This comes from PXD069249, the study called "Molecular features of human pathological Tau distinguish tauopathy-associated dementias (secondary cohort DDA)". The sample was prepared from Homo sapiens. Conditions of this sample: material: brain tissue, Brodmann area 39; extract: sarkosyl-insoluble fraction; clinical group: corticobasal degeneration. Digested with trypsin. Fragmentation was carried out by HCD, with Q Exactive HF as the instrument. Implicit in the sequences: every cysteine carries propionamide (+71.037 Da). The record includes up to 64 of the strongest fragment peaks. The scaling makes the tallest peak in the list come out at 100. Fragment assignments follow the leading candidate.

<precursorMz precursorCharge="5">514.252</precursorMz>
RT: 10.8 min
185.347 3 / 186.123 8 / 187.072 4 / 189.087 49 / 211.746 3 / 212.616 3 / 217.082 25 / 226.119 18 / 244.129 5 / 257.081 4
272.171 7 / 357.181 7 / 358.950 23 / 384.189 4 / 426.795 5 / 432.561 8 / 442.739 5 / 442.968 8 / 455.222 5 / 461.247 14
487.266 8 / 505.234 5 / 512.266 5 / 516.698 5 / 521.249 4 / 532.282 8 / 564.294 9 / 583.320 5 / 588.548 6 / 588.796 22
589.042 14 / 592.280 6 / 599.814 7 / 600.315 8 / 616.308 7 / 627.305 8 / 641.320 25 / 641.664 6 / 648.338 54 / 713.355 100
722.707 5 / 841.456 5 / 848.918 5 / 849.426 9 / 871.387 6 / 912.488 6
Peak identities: {"272.171": "y(2) +PR", "487.266": "y(4) +SQ", "616.308": "y(5) +E", "713.355": "y(6) +P", "357.181": "y(6)++", "841.456": "y(7) +K", "912.488": "y(8) +A", "564.294": "y(10)++ +SQ", "599.814": "y(11)++ +A", "648.338": "y(12)++ +P", "432.561": "y(12)+++", "848.918": "y(16)++", "641.320": "y(18)+++ +PQ", "217.082": "b(2) +SE", "871.387": "b(8)", "512.266": "y(9)-NH3++", "189.087": "a(2)", "186.123": "GK internal", "187.072": "EG internal", "226.119": "PQ internal", "244.129": "DK internal", "384.189": "PASQ internal", "455.222": "PASQA internal", "583.320": "PASQAK internal", "627.305": "PQSEGK internal", "600.315": "y(11)++ iso1", "849.426": "y(16)++ iso1"}
Assignment: SEGEDKPQSEGKPASQAKPESQPR (prob. 99%)
Theoretical neutral mass: 2566.2259 Da | Bond coverage: 12 of 23 | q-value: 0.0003 | Protein's organism: Homo sapiens | Order not shown by the fragments: S1-E2, G3-K6, P7-Q8, S9-K12, S15-Q16, S21-Q22, P23-R24